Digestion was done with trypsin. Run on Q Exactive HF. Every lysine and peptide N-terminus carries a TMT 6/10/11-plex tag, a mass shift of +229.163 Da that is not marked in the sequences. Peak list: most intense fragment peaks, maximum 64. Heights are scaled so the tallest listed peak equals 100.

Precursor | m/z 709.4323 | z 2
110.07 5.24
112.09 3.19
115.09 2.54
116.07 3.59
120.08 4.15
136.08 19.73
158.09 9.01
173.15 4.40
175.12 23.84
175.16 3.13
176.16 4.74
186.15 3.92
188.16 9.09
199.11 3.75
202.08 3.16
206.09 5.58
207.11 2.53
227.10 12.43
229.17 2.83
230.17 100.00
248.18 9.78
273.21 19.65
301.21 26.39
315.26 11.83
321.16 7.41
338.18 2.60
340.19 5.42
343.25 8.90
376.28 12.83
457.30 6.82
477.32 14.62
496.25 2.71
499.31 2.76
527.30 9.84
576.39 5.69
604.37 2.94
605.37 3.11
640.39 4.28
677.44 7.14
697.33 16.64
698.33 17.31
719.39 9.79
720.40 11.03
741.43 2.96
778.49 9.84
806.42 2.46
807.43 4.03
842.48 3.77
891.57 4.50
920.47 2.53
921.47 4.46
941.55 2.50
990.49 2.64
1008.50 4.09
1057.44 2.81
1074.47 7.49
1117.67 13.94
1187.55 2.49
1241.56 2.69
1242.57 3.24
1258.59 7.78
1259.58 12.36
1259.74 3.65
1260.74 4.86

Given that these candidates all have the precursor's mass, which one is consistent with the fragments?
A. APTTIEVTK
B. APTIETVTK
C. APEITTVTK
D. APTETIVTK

C.

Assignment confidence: 99%
Annotation: 376.28 y1; 477.32 y2; 576.39 y3; 677.44 y4; 778.49 y5; 891.57 y6; 1117.67 y8; 301.21 b1; 527.30 b3; 640.39 b4; 741.43 b5; 842.48 b6; 941.55 b7; 273.21 a1; 499.31 a3; 340.19 internal PEI; 230.17 tag ion
Probably co-isolated: INFDSNSAYR (2+), giving 175.12 y1; 338.18 y2; 457.30 b2; 496.25 y4; 604.37 b3; 697.33 y6; 719.39 b4; 806.42 b5; 920.47 b6